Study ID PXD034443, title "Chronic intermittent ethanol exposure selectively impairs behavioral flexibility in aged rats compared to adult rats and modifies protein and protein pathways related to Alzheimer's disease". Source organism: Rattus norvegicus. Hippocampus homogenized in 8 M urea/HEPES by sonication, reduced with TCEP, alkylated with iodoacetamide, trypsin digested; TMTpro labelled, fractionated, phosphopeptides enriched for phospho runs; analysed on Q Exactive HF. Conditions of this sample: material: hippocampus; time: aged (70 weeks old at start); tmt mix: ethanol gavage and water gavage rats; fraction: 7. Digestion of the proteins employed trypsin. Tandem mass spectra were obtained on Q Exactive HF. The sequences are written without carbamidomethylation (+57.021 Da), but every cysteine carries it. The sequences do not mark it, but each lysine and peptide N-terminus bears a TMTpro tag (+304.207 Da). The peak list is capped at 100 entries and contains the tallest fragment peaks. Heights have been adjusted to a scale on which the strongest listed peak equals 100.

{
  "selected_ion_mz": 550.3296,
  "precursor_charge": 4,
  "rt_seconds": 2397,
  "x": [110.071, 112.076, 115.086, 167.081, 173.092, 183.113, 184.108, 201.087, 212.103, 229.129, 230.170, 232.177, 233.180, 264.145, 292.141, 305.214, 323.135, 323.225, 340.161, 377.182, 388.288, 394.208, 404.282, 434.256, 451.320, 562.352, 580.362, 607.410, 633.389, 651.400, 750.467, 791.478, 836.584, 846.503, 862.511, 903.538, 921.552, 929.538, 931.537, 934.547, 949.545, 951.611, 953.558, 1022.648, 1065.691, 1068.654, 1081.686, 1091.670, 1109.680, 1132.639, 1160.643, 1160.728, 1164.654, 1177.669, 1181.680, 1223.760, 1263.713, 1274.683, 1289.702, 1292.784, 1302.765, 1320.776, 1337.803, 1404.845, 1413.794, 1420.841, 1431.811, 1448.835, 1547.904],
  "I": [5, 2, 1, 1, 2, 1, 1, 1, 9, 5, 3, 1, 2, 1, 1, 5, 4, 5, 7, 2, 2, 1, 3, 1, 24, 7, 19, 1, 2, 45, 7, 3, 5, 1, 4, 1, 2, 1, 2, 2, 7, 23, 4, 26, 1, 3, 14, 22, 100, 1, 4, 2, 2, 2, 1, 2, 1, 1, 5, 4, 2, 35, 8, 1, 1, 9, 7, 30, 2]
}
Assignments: 451.320 is y1 +K; 580.362 is y2 +E; 651.400 is y3 +A; 750.467 is y4 +V; 404.282 is b1 +V; 836.584 is b2 +K; 951.611 is b3 +D; 1022.648 is b4 +A; 1109.680 is b5 +S; 1320.776 is b7 +PN; 1448.835 is b8 +Q; 1547.904 is b9 +V; 562.352 is y2-18; 633.389 is y3-18; 1091.670 is b5-18; 1302.765 is b7-18; 1431.811 is b8-17; 1081.686 is a5; 1292.784 is a7; 1420.841 is a8; 173.092 is internal AE-28; 184.108 is internal PN-28; 201.087 is internal AE; 212.103 is internal PN; 340.161 is internal PNQ; 305.214 is cleaved tag
Peptide: VKDASPNQVAEK - confident, 99%
Modified residues: only the fixed ones
Monoisotopic mass: 2197.2888 Da
Precursor mass error: +0.2 ppm
Intensity explained: 80%
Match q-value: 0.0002
Protein: ER membrane protein complex subunit 8 (Emc8, Q5FVL2)
Position in protein: 96-107
Protein's organism: Rattus norvegicus